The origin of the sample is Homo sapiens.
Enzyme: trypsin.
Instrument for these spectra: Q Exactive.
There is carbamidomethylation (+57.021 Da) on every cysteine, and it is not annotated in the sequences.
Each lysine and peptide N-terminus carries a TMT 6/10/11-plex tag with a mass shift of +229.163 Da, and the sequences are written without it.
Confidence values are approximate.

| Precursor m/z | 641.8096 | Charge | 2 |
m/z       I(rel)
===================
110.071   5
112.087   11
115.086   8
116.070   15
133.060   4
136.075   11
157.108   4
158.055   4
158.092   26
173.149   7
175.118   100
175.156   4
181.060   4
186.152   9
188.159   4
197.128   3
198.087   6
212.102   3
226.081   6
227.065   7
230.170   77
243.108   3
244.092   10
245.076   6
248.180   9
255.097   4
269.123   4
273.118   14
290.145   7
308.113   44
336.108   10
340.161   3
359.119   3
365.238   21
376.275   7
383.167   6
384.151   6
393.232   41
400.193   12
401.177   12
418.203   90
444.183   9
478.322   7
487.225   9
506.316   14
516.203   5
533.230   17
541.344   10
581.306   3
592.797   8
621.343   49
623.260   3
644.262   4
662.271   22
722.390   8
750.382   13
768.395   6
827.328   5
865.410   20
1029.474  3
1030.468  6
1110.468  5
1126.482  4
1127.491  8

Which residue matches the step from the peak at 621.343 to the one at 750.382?
The residue matching the gap of 129.039 is glutamate (E), residue mass 129.043.

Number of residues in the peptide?
Length: 8 residues.

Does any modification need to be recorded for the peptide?
Yes. The peptide carries the following: deamidation on N5.

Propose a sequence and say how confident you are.
YIDEN[Deamidated]QDR (prob. 0.99)

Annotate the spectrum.
112.087 (R-NH3 immonium); 136.075 (Y immonium); 157.108 (y1-H2O); 158.092 (y1-NH3); 175.118 (y1); 227.065 (internal DE-H2O); 230.170 (cleaved tag); 244.092 (internal N[Deamidated]Q); 245.076 (internal DE); 273.118 (y2-NH3); 290.145 (y2); 359.119 (internal N[Deamidated]QD); 365.238 (a1); 393.232 (b1); 400.193 (y3-H2O); 401.177 (y3-NH3); 418.203 (y3); 478.322 (a2); 506.316 (b2); 516.203 (y4-NH3); 533.230 (y4); 621.343 (b3); 644.262 (y5-H2O); 662.271 (y5); 722.390 (a4); 750.382 (b4); 865.410 (b5)

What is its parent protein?
Cytosolic non-specific dipeptidase (CNDP2, Q96KP4), residues 10 to 17.